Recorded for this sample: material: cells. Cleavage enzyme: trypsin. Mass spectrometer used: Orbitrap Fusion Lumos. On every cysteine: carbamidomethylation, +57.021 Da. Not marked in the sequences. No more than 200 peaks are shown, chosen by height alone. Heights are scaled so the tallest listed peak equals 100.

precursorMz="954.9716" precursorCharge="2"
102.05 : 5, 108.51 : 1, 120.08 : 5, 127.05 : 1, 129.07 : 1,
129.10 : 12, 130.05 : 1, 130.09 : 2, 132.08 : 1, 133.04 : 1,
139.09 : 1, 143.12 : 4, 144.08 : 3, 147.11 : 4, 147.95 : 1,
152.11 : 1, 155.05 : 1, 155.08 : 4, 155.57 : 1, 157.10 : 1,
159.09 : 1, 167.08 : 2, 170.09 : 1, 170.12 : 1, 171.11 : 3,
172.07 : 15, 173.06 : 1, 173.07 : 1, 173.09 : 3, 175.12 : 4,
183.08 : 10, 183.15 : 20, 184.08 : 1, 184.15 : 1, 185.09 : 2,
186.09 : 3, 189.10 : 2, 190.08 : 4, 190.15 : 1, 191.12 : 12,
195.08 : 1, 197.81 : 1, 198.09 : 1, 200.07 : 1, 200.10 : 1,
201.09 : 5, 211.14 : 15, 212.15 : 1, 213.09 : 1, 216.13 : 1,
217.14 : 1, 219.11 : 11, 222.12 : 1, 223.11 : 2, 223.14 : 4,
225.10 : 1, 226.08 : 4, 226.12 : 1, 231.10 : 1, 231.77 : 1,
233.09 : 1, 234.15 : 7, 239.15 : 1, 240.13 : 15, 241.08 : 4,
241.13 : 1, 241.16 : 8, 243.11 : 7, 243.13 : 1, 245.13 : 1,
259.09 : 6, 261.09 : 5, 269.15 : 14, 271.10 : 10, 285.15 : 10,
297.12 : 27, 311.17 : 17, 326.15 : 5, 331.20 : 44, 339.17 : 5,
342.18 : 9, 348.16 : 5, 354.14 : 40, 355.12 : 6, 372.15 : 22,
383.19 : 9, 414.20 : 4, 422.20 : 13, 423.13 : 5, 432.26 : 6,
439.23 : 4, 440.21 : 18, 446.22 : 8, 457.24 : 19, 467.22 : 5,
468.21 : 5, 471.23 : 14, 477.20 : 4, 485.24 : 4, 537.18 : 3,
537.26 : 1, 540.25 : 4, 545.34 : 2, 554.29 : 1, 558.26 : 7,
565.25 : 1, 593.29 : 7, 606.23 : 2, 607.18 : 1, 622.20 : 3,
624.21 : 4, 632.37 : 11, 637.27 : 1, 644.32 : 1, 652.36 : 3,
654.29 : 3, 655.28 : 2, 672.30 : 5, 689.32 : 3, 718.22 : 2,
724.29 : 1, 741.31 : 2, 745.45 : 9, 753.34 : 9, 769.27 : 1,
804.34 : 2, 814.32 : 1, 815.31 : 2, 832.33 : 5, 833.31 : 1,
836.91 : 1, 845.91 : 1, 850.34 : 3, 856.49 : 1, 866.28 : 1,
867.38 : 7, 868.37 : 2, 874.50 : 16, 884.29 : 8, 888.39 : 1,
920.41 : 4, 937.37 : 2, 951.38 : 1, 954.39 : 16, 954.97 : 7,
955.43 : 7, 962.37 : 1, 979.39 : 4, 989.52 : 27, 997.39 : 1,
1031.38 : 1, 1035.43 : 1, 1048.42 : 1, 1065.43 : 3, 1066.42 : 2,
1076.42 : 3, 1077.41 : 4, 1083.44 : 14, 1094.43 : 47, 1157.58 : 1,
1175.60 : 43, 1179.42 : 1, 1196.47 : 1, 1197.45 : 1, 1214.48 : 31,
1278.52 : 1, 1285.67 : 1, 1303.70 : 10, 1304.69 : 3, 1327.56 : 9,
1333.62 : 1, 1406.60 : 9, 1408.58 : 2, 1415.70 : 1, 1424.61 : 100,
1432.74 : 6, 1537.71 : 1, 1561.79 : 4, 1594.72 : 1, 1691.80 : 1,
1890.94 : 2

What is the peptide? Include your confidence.
AFEEEKWDEISIGSLR
Assignment confidence: 99%
Competing matches: nothing close

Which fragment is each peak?
102.05 (imm(E)); 120.08 (imm(F)); 159.09 (imm(W)); 175.12 (y_1); 191.12 (a_2); 219.11 (b_2); 348.16 (b_3); 432.26 (y_4); 477.20 (b_4); 545.34 (y_5); 606.23 (b_5); 632.37 (y_6); 745.45 (y_7); 836.91 (y_14-H2O²⁺); 845.91 (y_14²⁺); 856.49 (y_8-H2O); 874.50 (y_8); 920.41 (b_7); 954.97 (prec²⁺); 989.52 (y_9); 1035.43 (b_8); 1157.58 (y_10-H2O); 1175.60 (y_10); 1303.70 (y_11); 1415.70 (y_12-NH3); 1432.74 (y_12); 1561.79 (y_13)

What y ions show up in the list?
y1, y4, y5, y6, y7, y8, y9, y10, y11, y12, y13 and y14.